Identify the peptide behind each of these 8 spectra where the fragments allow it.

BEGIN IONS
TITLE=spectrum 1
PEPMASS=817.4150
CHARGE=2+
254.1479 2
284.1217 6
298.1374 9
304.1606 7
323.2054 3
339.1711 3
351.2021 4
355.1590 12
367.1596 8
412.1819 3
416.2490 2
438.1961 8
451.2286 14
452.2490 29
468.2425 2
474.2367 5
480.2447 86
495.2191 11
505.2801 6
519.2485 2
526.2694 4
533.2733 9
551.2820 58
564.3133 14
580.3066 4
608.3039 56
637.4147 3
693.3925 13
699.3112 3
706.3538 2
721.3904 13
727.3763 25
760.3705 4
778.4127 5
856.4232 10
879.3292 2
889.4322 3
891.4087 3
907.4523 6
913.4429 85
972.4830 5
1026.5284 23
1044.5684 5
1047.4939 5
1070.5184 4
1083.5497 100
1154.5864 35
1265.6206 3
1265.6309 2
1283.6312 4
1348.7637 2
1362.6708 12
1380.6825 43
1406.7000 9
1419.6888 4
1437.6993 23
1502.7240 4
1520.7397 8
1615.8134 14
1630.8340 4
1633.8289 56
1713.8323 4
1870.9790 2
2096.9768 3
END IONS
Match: [Delta:H(2)C(2)]-LGGPEAGLGEYLFER, very likely, 85%; alternatively anything else, long shot, 15%
Source protein: Ferritin light chain (FTL, P02792)
Protein's organism: Homo sapiens
Peak assignments:
254.1479,b3
284.1217,GPE internal
298.1374,PEA internal
304.1606,y2
323.2054,a4
351.2021,b4
355.1590,GPEA internal
451.2286,y3
452.2490,a5
468.2425,PEAGL internal
480.2447,b5
533.2733,b6-H2O
551.2820,b6
564.3133,y4
580.3066,a7
608.3039,b7
693.3925,a8
721.3904,b8
727.3763,y5
778.4127,b9
856.4232,y6
889.4322,b10-H2O
907.4523,b10
913.4429,y7
1026.5284,y8
1070.5184,b11
1083.5497,y9
1154.5864,y10
1265.6206,y11-H2O
1283.6312,y11
1362.6708,y12-H2O
1380.6825,y12
1419.6888,y13-H2O
1437.6993,y13
1633.8289,p

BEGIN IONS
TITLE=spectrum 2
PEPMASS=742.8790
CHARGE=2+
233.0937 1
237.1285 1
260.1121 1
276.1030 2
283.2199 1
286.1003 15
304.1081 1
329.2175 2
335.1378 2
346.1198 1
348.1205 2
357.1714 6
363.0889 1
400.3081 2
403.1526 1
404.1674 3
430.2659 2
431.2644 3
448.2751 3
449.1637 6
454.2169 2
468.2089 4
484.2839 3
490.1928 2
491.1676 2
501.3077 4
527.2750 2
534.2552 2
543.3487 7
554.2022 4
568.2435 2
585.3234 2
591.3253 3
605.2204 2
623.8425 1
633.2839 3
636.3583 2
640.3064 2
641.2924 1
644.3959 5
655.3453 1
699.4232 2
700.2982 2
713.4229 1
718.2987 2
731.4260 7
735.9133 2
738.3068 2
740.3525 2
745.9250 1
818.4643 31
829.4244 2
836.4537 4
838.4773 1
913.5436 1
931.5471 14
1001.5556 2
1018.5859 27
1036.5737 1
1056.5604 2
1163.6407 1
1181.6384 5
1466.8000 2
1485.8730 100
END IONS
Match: DSTYSLSSTLTLS[Dehydrated]K, likely, 70%; alternatively DSTYSLSSTLT[Dehydrated]LSK, long shot, 15%; alternatively anything else, long shot, 15%
Positional isomers that this scan does not fully resolve.
Peak assignments for the first candidate:
286.1003,b3-H2O
304.1081,b3
329.2175,y3
430.2659,y4
449.1637,b4-H2O
543.3487,y5
554.2022,b5
591.3253,y11²⁺
644.3959,y6
713.4229,y7-H2O
731.4260,y7
818.4643,y8
913.5436,y9-H2O
931.5471,y9
1001.5556,y10-NH3
1018.5859,y10
1163.6407,y11-H2O
1181.6384,y11

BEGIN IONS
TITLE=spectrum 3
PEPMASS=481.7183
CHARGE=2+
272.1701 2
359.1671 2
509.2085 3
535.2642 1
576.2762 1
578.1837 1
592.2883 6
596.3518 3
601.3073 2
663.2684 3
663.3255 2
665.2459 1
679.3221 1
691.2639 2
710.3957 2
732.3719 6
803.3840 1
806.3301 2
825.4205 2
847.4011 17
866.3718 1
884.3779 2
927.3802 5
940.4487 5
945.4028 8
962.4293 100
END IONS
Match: DDNPNLPR plus a sodium ion in place of a proton (+21.982 Da), site not determined, toss-up, 40%; alternatively anything else, toss-up, 60%
Peak assignments:
272.1701,y2
578.1837,b5
596.3518,y5
663.2684,a6
691.2639,b6
710.3957,y6
847.4011,y7
962.4293,p

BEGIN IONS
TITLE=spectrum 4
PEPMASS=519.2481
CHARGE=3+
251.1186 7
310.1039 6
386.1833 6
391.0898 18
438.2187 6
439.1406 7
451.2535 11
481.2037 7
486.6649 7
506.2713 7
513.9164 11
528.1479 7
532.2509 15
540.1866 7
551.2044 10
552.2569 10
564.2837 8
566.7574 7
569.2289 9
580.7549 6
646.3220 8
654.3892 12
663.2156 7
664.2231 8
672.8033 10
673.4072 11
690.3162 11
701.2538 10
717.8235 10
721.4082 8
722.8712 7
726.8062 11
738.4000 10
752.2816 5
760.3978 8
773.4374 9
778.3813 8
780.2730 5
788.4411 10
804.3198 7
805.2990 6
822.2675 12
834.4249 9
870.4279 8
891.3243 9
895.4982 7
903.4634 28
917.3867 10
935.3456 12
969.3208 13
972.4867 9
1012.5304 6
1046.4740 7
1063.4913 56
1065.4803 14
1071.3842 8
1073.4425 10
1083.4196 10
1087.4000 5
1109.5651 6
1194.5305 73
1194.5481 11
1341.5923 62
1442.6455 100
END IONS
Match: ITFMC[Carbamidomethyl]N[Deamidated]DHYILK, near certain, 98%
Formula: C70H106N16O20S2
Source protein: C4b-binding protein beta chain (C4BPB, P20851)
Protein's organism: Homo sapiens
Peak assignments:
532.2509,y8²⁺
673.4072,y5
788.4411,y6
903.4634,y7
1046.4740,y8-NH3
1063.4913,y8
1194.5305,y9
1341.5923,y10
1442.6455,y11

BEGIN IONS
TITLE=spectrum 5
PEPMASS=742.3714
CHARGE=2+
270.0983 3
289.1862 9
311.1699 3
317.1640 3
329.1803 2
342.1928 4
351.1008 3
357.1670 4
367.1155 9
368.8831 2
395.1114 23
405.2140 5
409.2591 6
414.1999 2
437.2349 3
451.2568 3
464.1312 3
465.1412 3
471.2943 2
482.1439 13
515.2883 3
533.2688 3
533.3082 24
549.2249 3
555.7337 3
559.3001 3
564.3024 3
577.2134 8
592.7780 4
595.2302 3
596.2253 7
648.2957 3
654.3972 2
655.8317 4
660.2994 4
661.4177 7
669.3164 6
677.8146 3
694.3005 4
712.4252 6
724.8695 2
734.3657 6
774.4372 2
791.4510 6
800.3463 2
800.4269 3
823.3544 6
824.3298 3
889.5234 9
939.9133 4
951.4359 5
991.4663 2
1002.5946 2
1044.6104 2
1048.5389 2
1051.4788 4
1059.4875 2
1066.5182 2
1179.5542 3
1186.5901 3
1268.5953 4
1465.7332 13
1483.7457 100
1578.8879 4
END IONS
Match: C[Carbamidomethyl]N[Ammonia-loss]HSLVEKPFAAK, likely, 75%; alternatively anything else, long shot, 25%
Peak assignments:
289.1862,y3
367.1155,a3
395.1114,b3
464.1312,b4-H2O
482.1439,b4
533.3082,y5
577.2134,b5-H2O
595.2302,b5
669.3164,b12²⁺
694.3005,b6
823.3544,b7
889.5234,y8
951.4359,b8
1002.5946,y9
1483.7457,p

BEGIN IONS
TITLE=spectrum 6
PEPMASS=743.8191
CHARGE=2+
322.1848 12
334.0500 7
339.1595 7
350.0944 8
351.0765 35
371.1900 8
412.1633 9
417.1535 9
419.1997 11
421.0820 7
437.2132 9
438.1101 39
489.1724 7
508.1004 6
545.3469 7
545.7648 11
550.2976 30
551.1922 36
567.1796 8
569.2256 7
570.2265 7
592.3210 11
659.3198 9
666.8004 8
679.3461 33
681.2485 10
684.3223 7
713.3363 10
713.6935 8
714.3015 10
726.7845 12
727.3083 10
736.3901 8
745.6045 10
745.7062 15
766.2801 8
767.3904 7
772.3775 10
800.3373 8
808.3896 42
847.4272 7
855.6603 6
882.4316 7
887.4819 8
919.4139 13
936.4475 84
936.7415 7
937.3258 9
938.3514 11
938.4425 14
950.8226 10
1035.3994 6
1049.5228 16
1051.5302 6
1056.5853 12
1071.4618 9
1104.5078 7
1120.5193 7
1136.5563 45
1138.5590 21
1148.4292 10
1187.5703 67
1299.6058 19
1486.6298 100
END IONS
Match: C[Cysteinyl]QSLQEELDFR, very likely, 85%; alternatively anything else, long shot, 15%
Formula: C60H95N17O23S2
Source protein: Lamin-B2 (LMNB2, Q03252)
Protein's organism: Homo sapiens
Peak assignments:
322.1848,y2
334.0500,b2-NH3
351.0765,b2
371.1900,LQE internal
419.1997,y3-H2O
421.0820,b3-NH3
437.2132,y3
438.1101,b3
550.2976,y4
551.1922,b4
679.3461,y5
808.3896,y6
919.4139,y7-NH3
936.4475,y7
937.3258,b7
1049.5228,y8
1136.5563,y9
1148.4292,b9-NH3
1486.6298,p

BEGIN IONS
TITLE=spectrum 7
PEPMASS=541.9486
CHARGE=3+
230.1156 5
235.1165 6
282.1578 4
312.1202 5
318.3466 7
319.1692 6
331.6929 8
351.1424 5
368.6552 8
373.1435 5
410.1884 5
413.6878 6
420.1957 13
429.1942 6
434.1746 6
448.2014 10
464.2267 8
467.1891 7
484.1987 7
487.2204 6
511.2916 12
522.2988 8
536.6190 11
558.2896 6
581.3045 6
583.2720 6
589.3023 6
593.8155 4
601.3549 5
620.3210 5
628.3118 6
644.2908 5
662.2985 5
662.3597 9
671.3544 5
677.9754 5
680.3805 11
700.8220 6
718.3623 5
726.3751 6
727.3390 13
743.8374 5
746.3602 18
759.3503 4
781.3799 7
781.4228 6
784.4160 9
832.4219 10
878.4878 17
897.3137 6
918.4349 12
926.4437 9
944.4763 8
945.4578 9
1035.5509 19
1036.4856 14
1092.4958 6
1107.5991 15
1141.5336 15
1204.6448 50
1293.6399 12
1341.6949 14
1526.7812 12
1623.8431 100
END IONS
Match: PGQHPAASPTHPSAIR, very likely, 85%; alternatively anything else, long shot, 15%
Formula: C70H110N24O21
Source protein: Kinesin-1 heavy chain (KIF5B, P33176)
Protein's organism: Homo sapiens
Peak assignments:
230.1156,AAS internal
331.6929,y6-H2O²⁺
413.6878,b9-NH3²⁺
420.1957,b4
464.2267,b10-NH3²⁺
593.8155,y12-H2O²⁺
662.3597,y13-H2O²⁺
671.3544,y13²⁺
680.3805,y6
718.3623,a8
726.3751,y14-H2O²⁺
746.3602,b8
781.4228,y7
878.4878,y8
926.4437,b10-H2O
944.4763,b10
1107.5991,y11
1204.6448,y12
1341.6949,y13
1526.7812,y15
1623.8431,p

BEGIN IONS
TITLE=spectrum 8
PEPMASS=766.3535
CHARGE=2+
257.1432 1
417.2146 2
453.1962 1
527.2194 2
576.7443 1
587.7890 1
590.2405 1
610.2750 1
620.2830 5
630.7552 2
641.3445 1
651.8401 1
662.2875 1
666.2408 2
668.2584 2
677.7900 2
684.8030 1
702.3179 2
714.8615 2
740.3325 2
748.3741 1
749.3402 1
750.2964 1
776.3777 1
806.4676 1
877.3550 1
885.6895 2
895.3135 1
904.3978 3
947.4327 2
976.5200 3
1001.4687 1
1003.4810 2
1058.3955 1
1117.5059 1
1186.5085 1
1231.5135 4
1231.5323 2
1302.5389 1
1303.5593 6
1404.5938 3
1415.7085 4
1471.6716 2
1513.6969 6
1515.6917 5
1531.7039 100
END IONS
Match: KTAN[Deamidated]DMIHAENMR, likely, 75%; alternatively anything else, long shot, 25%
Peak assignments:
620.2830,y5
662.2875,b6
702.3179,y12²⁺
1001.4687,y8
1231.5135,y10
1302.5389,y11
1531.7039,p

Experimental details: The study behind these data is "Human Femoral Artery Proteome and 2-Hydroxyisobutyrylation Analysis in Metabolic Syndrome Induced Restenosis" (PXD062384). Organism(s): Homo sapiens. Proteins were proteolysed with trypsin. Instrument: timsTOF Pro. Processing: isotope clusters collapsed and converted to charge 1; other peaks left as measured.